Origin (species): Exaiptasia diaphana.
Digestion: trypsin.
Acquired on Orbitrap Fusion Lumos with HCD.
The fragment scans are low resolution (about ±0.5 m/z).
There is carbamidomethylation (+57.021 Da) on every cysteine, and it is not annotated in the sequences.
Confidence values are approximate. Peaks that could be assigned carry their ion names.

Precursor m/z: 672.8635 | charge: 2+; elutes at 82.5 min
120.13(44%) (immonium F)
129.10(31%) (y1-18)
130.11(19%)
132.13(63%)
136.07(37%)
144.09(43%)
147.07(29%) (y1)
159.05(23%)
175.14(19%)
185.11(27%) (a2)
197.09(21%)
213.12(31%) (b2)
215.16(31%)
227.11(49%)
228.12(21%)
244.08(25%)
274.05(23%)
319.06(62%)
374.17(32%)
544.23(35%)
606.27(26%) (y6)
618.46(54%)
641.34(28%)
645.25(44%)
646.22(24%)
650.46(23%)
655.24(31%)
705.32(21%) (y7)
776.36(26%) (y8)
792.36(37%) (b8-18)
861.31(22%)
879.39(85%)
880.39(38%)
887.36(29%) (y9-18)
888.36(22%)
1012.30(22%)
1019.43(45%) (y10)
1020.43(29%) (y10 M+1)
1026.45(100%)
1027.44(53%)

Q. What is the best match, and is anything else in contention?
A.
1) DPINEAVAGIFAK, probability 0.99

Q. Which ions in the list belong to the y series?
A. y1, y6, y7, y8 and y10.